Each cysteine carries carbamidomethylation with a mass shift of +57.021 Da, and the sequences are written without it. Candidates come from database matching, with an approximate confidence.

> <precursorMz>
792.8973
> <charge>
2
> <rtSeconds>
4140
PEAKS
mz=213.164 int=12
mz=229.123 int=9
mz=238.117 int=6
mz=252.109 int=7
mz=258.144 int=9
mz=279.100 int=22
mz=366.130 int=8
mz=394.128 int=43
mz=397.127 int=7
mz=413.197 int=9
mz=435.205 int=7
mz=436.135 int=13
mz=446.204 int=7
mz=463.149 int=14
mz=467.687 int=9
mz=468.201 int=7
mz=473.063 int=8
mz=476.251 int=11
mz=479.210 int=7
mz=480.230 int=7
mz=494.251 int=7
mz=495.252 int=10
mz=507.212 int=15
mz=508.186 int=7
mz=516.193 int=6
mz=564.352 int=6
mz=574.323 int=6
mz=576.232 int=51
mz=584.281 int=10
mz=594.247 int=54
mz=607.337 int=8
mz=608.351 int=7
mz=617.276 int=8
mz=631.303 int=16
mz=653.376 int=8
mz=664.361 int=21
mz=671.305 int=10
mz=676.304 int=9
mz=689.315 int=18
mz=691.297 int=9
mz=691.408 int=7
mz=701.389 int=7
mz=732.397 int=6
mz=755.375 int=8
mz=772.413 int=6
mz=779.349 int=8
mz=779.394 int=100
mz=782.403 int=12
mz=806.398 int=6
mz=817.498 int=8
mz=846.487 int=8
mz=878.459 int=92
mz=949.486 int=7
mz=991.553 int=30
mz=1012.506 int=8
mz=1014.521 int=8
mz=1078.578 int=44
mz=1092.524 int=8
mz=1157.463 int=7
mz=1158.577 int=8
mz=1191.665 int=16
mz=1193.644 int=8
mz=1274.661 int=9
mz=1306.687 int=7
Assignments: 607.337 y5, 664.361 y6 +G, 779.394 y7 +N(deam), 878.459 y8 +V, 991.553 y9 +I, 1078.578 y10 +S, 1191.665 y11 +L, 1306.687 y12 +D, 279.100 b2 +DY, 394.128 b3 +D, 507.212 b4 +L, 594.247 b5 +S, 806.398 b7 +IV, 258.144 y2-H2O, 476.251 y4-H2O, 576.232 b5-H2O, 689.315 b6-H2O, 366.130 a3
Rank 1: DYDLSIVN(deam)GLFAEK (confidence 0.99)
Elemental formula: C72H109N15O25; Monoisotopic mass: 1583.7719 Da; Precursor error: +5.1 ppm; Matched intensity: 59%; Bonds covered: 8 of 13; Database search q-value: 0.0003

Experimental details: Digestion of the proteins employed trypsin. Which instrument? Q Exactive.